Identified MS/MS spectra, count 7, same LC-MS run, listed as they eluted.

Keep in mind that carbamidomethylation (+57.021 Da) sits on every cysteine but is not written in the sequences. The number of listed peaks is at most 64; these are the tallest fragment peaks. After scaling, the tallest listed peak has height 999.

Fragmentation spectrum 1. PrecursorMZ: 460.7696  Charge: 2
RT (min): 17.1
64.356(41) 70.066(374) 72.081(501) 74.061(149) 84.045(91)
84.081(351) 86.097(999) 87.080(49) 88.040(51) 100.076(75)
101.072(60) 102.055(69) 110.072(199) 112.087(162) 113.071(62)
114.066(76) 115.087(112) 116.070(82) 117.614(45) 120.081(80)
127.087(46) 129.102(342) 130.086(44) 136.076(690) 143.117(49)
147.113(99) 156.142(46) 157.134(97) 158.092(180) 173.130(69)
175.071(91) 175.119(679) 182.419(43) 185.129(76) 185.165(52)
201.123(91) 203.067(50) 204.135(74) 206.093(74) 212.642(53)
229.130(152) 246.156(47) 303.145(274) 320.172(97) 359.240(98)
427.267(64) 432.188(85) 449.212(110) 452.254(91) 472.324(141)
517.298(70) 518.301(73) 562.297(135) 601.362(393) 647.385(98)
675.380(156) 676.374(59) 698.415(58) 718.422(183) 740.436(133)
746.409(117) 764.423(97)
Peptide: YRELIAR (confidence 0.98)
Explained intensity: 58% | Source protein: Small ribosomal subunit protein uS15 (rpsO, E6MFH4) | Protein's organism: Pseudoramibacter alactolyticus
Fragment annotation:
64.356(41)(unknown) 70.066(374)(unknown) 72.081(501)(unknown) 74.061(149)(unknown) 84.045(91)(E-H2O immonium)
84.081(351)(unknown) 86.097(999)(L/I immonium) 87.080(49)(unknown) 88.040(51)(unknown) 100.076(75)(unknown)
101.072(60)(unknown) 102.055(69)(E immonium) 110.072(199)(unknown) 112.087(162)(R-NH3 immonium) 113.071(62)(unknown)
114.066(76)(unknown) 115.087(112)(unknown) 116.070(82)(unknown) 117.614(45)(unknown) 120.081(80)(unknown)
127.087(46)(unknown) 129.102(342)(unknown) 130.086(44)(unknown) 136.076(690)(Y immonium) 143.117(49)(unknown)
147.113(99)(unknown) 156.142(46)(unknown) 157.134(97)(int(IA-CO)) 158.092(180)(y1-NH3) 173.130(69)(unknown)
175.071(91)(unknown) 175.119(679)(y1) 182.419(43)(unknown) 185.129(76)(int(IA)) 185.165(52)(unknown)
201.123(91)(unknown) 203.067(50)(unknown) 204.135(74)(unknown) 206.093(74)(unknown) 212.642(53)(unknown)
229.130(152)(y2-NH3) 246.156(47)(y2) 303.145(274)(b2-NH3) 320.172(97)(b2) 359.240(98)(y3)
427.267(64)(unknown) 432.188(85)(b3-NH3) 449.212(110)(b3) 452.254(91)(parent-NH3++) 472.324(141)(y4)
517.298(70)(unknown) 518.301(73)(unknown) 562.297(135)(b4) 601.362(393)(y5) 647.385(98)(a5)
675.380(156)(b5) 676.374(59)(unknown) 698.415(58)(unknown) 718.422(183)(a6) 740.436(133)(y6-NH3)
746.409(117)(b6) 764.423(97)(unknown)

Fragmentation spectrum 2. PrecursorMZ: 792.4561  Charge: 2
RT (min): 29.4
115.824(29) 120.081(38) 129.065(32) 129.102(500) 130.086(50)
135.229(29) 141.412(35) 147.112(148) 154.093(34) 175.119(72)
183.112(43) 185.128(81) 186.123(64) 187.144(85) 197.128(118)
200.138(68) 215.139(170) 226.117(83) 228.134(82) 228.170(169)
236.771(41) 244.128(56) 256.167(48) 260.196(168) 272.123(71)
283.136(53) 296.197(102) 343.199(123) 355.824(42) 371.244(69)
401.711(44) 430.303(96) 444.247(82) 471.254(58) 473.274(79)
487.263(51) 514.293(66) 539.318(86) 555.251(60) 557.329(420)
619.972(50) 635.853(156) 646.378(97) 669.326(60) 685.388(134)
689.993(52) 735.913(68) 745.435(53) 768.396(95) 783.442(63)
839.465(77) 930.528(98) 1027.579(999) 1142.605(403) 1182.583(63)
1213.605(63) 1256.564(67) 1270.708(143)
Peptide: ITVKDPGQVTDAVLK (confidence 0.99)
Explained intensity: 74% | Source protein: PTS system, glucose-like IIB component (HMP0721_1364, E6MH79) | Protein's organism: Pseudoramibacter alactolyticus
Fragment annotation:
115.824(29)(unknown) 120.081(38)(unknown) 129.065(32)(unknown) 129.102(500)(y1-H2O) 130.086(50)(y1-NH3)
135.229(29)(unknown) 141.412(35)(unknown) 147.112(148)(y1) 154.093(34)(unknown) 175.119(72)(unknown)
183.112(43)(unknown) 185.128(81)(unknown) 186.123(64)(unknown) 187.144(85)(a2) 197.128(118)(b2-H2O)
200.138(68)(int(QV-CO)) 215.139(170)(b2) 226.117(83)(unknown) 228.134(82)(int(QV)) 228.170(169)(int(VK))
236.771(41)(unknown) 244.128(56)(int(KD)) 256.167(48)(unknown) 260.196(168)(y2) 272.123(71)(unknown)
283.136(53)(unknown) 296.197(102)(b3-H2O) 343.199(123)(int(VKD)) 355.824(42)(unknown) 371.244(69)(unknown)
401.711(44)(unknown) 430.303(96)(y4) 444.247(82)(int(TVKD)) 471.254(58)(unknown) 473.274(79)(unknown)
487.263(51)(unknown) 514.293(66)(y10++) 539.318(86)(b5-H2O) 555.251(60)(unknown) 557.329(420)(b5)
619.972(50)(unknown) 635.853(156)(y12++) 646.378(97)(y6) 669.326(60)(unknown) 685.388(134)(y13++)
689.993(52)(unknown) 735.913(68)(y14++) 745.435(53)(unknown) 768.396(95)(unknown) 783.442(63)(parent-H2O++)
839.465(77)(b8) 930.528(98)(y9) 1027.579(999)(y10) 1142.605(403)(y11) 1182.583(63)(unknown)
1213.605(63)(unknown) 1256.564(67)(unknown) 1270.708(143)(y12)

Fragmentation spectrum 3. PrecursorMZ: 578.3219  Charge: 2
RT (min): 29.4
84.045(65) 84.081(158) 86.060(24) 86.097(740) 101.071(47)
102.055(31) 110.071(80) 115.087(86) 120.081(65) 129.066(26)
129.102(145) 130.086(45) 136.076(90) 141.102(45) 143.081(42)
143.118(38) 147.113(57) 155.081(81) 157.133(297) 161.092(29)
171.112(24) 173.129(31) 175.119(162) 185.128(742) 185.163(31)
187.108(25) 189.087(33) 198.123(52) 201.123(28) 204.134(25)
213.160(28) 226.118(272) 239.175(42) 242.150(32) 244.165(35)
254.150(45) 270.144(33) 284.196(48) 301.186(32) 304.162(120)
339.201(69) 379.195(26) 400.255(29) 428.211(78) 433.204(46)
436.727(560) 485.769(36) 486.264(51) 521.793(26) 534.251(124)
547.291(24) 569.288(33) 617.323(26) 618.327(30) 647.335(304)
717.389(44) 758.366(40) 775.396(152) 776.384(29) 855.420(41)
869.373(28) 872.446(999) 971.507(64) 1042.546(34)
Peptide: LAVPQLTEER (confidence 0.99)
Explained intensity: 76% | Source protein: Ribosome-recycling factor (frr, E6MF54) | Protein's organism: Pseudoramibacter alactolyticus
Fragment annotation:
84.045(65)(E-H2O immonium) 84.081(158)(unknown) 86.060(24)(unknown) 86.097(740)(L/I immonium) 101.071(47)(Q immonium)
102.055(31)(E immonium) 110.071(80)(unknown) 115.087(86)(unknown) 120.081(65)(unknown) 129.066(26)(unknown)
129.102(145)(unknown) 130.086(45)(unknown) 136.076(90)(unknown) 141.102(45)(unknown) 143.081(42)(unknown)
143.118(38)(int(AV-CO)) 147.113(57)(unknown) 155.081(81)(unknown) 157.133(297)(a2) 161.092(29)(unknown)
171.112(24)(int(AV)) 173.129(31)(unknown) 175.119(162)(y1) 185.128(742)(b2) 185.163(31)(unknown)
187.108(25)(unknown) 189.087(33)(unknown) 198.123(52)(int(PQ-CO)) 201.123(28)(unknown) 204.134(25)(unknown)
213.160(28)(unknown) 226.118(272)(int(PQ)) 239.175(42)(unknown) 242.150(32)(int(QL)) 244.165(35)(unknown)
254.150(45)(unknown) 270.144(33)(unknown) 284.196(48)(b3) 301.186(32)(unknown) 304.162(120)(y2)
339.201(69)(int(PQL)) 379.195(26)(y6-H2O++) 400.255(29)(unknown) 428.211(78)(y7-NH3++) 433.204(46)(y3)
436.727(560)(y7++) 485.769(36)(unknown) 486.264(51)(y8++) 521.793(26)(unknown) 534.251(124)(y4)
547.291(24)(unknown) 569.288(33)(int(PQLTE)) 617.323(26)(unknown) 618.327(30)(unknown) 647.335(304)(y5)
717.389(44)(unknown) 758.366(40)(y6-NH3) 775.396(152)(y6) 776.384(29)(unknown) 855.420(41)(y7-NH3)
869.373(28)(unknown) 872.446(999)(y7) 971.507(64)(y8) 1042.546(34)(y9)

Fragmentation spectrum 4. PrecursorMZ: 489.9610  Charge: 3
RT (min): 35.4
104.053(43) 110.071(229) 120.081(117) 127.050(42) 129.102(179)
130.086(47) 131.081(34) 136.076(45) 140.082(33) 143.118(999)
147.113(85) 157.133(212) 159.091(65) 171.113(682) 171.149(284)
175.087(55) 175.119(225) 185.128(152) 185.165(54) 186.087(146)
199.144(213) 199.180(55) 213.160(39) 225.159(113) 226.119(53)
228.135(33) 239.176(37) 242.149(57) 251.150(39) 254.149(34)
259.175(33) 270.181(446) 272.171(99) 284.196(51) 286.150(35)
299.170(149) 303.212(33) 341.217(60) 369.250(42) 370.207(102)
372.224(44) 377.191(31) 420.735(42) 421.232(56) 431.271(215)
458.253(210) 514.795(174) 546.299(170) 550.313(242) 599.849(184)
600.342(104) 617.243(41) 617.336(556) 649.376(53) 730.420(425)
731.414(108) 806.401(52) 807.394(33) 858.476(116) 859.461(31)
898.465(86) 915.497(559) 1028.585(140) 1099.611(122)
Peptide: GLVVALGQIADQKR (confidence 0.99)
Explained intensity: 79% | Source protein: Large ribosomal subunit protein uL10 (rplJ, E6MHS9) | Protein's organism: Pseudoramibacter alactolyticus
Fragment annotation:
104.053(43)(unknown) 110.071(229)(unknown) 120.081(117)(unknown) 127.050(42)(unknown) 129.102(179)(unknown)
130.086(47)(unknown) 131.081(34)(unknown) 136.076(45)(unknown) 140.082(33)(unknown) 143.118(999)(a2)
147.113(85)(unknown) 157.133(212)(int(AL-CO)) 159.091(65)(unknown) 171.113(682)(b2) 171.149(284)(int(VV-CO))
175.087(55)(unknown) 175.119(225)(y1) 185.128(152)(int(AL)) 185.165(54)(int(LV-CO)) 186.087(146)(int(GQ))
199.144(213)(int(VV)) 199.180(55)(unknown) 213.160(39)(int(LV)) 225.159(113)(unknown) 226.119(53)(unknown)
228.135(33)(unknown) 239.176(37)(unknown) 242.149(57)(int(QI)) 251.150(39)(unknown) 254.149(34)(unknown)
259.175(33)(unknown) 270.181(446)(b3) 272.171(99)(unknown) 284.196(51)(int(VAL)) 286.150(35)(unknown)
299.170(149)(int(LGQ)) 303.212(33)(y2) 341.217(60)(int(VALG)) 369.250(42)(b4) 370.207(102)(int(ALGQ))
372.224(44)(unknown) 377.191(31)(unknown) 420.735(42)(y7-H2O++) 421.232(56)(y7-NH3++) 431.271(215)(y3)
458.253(210)(y8++) 514.795(174)(y9++) 546.299(170)(y4) 550.313(242)(y10++) 599.849(184)(y11++)
600.342(104)(unknown) 617.243(41)(unknown) 617.336(556)(y5) 649.376(53)(y12++) 730.420(425)(y6)
731.414(108)(unknown) 806.401(52)(unknown) 807.394(33)(unknown) 858.476(116)(y7) 859.461(31)(unknown)
898.465(86)(y8-NH3) 915.497(559)(y8) 1028.585(140)(y9) 1099.611(122)(y10)

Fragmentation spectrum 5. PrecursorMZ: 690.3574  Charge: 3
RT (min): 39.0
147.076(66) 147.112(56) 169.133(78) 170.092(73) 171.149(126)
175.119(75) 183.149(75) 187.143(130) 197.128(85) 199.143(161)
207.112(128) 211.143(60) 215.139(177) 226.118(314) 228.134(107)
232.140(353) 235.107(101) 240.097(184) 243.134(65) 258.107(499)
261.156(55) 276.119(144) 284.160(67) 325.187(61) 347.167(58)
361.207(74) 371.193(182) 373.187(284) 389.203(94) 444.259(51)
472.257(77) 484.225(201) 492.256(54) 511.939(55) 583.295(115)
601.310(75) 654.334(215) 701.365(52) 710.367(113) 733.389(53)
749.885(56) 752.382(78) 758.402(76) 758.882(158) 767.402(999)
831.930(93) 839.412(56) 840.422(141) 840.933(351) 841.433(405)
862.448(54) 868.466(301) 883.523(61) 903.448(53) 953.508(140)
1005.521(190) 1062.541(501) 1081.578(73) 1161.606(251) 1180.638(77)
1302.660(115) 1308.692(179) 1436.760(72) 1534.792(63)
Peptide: SSTIFPQFVGHTIAVHDGR (confidence 0.99)
Explained intensity: 62% | Source protein: Small ribosomal subunit protein uS19 (rpsS, E6MHM2) | Protein's organism: Pseudoramibacter alactolyticus
Fragment annotation:
147.076(66)(a2) 147.112(56)(unknown) 169.133(78)(unknown) 170.092(73)(unknown) 171.149(126)(unknown)
175.119(75)(y1) 183.149(75)(unknown) 187.143(130)(int(TI-CO)) 197.128(85)(int(TI-H2O)) 199.143(161)(unknown)
207.112(128)(unknown) 211.143(60)(unknown) 215.139(177)(int(TI)) 226.118(314)(int(PQ)) 228.134(107)(unknown)
232.140(353)(y2) 235.107(101)(unknown) 240.097(184)(unknown) 243.134(65)(unknown) 258.107(499)(b3-H2O)
261.156(55)(unknown) 276.119(144)(b3) 284.160(67)(unknown) 325.187(61)(unknown) 347.167(58)(y3)
361.207(74)(a4) 371.193(182)(b4-H2O) 373.187(284)(int(FPQ)) 389.203(94)(b4) 444.259(51)(unknown)
472.257(77)(int(PQFV)) 484.225(201)(y4) 492.256(54)(unknown) 511.939(55)(unknown) 583.295(115)(y5)
601.310(75)(b11++) 654.334(215)(y6) 701.365(52)(unknown) 710.367(113)(y13-NH3++) 733.389(53)(unknown)
749.885(56)(unknown) 752.382(78)(unknown) 758.402(76)(y14-H2O++) 758.882(158)(y14-NH3++) 767.402(999)(unknown)
831.930(93)(y15-H2O++) 839.412(56)(unknown) 840.422(141)(unknown) 840.933(351)(y15++) 841.433(405)(y15++ isotope)
862.448(54)(unknown) 868.466(301)(y8) 883.523(61)(unknown) 903.448(53)(unknown) 953.508(140)(unknown)
1005.521(190)(y9) 1062.541(501)(y10) 1081.578(73)(unknown) 1161.606(251)(y11) 1180.638(77)(unknown)
1302.660(115)(b12) 1308.692(179)(y12) 1436.760(72)(unknown) 1534.792(63)(unknown)

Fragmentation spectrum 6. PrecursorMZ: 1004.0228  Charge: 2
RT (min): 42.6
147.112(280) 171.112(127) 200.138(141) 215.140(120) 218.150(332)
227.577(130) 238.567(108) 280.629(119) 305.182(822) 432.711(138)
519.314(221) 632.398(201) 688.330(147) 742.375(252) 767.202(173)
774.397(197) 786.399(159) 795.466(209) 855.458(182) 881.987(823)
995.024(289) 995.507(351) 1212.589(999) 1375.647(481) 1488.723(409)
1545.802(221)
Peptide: EDVRIELNQDYLTISAK (confidence 0.99)
Explained intensity: 82% | Source protein: Hsp20/alpha crystallin family protein (HMP0721_1947, E6MIW2) | Protein's organism: Pseudoramibacter alactolyticus
Fragment annotation:
147.112(280)(y1) 171.112(127)(unknown) 200.138(141)(y2-H2O) 215.140(120)(int(LT)) 218.150(332)(y2)
227.577(130)(unknown) 238.567(108)(unknown) 280.629(119)(unknown) 305.182(822)(y3) 432.711(138)(unknown)
519.314(221)(y5) 632.398(201)(y6) 688.330(147)(b11++) 742.375(252)(b6) 767.202(173)(unknown)
774.397(197)(unknown) 786.399(159)(unknown) 795.466(209)(y7) 855.458(182)(b7) 881.987(823)(y15++)
995.024(289)(parent-H2O++) 995.507(351)(parent-NH3++) 1212.589(999)(b10) 1375.647(481)(b11) 1488.723(409)(b12)
1545.802(221)(unknown)

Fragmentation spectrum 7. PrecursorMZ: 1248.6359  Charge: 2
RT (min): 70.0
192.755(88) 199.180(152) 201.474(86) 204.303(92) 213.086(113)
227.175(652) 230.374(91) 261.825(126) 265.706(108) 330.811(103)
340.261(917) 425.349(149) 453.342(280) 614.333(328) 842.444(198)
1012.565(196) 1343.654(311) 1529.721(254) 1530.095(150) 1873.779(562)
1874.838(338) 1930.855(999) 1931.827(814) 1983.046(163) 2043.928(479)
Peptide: LLLIIGPCSADSEDAVLDYLYR (confidence 0.90)
Explained intensity: 61% | Source protein: Phospho-2-dehydro-3-deoxyheptonate aldolase (HMP0721_0994, E6MG61) | Protein's organism: Pseudoramibacter alactolyticus
Fragment annotation:
192.755(88)(unknown) 199.180(152)(a2) 201.474(86)(unknown) 204.303(92)(unknown) 213.086(113)(unknown)
227.175(652)(b2) 230.374(91)(unknown) 261.825(126)(unknown) 265.706(108)(unknown) 330.811(103)(unknown)
340.261(917)(b3) 425.349(149)(a4) 453.342(280)(b4) 614.333(328)(y4) 842.444(198)(y6)
1012.565(196)(unknown) 1343.654(311)(y11) 1529.721(254)(y13) 1530.095(150)(unknown) 1873.779(562)(unknown)
1874.838(338)(unknown) 1930.855(999)(y17) 1931.827(814)(unknown) 1983.046(163)(unknown) 2043.928(479)(y18)

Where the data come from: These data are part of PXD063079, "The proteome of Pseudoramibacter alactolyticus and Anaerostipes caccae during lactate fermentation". The study covers Anaerostipes caccae and Pseudoramibacter alactolyticus. The sample: material: cells; time: mid-exponential phase. Protease used: trypsin. Instrument: Q Exactive; fragmentation: HCD.